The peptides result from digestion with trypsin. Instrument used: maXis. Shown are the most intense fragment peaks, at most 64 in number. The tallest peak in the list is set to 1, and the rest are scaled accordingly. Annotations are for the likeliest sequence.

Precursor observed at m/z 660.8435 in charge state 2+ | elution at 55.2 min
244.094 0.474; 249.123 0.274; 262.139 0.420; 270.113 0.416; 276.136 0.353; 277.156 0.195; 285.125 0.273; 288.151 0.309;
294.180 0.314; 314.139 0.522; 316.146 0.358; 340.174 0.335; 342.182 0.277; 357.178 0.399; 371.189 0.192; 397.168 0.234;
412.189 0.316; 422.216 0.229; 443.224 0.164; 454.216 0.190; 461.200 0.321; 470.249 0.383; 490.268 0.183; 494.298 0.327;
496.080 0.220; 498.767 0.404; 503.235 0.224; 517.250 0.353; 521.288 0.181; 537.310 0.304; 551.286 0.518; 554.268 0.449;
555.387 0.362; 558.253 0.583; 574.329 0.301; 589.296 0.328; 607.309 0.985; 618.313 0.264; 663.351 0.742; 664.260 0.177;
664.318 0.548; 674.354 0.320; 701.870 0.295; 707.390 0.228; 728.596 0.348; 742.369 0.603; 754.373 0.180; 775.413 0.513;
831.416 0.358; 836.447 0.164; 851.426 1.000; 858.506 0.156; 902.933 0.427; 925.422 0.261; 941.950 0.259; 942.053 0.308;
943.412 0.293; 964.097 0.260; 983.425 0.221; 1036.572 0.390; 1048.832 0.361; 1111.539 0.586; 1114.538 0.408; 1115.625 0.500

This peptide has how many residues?
Number of residues: 11.

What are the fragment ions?
294.18 = y2; 607.31 = y5; 754.37 = y6; 851.43 = y7; 244.09 = b2; 357.18 = b3; 277.16 = y2-NH3; 589.30 = y5-H2O

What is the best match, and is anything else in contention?
ENLIPFPSEFK
Match probability: 0.99

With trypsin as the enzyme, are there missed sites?
Zero.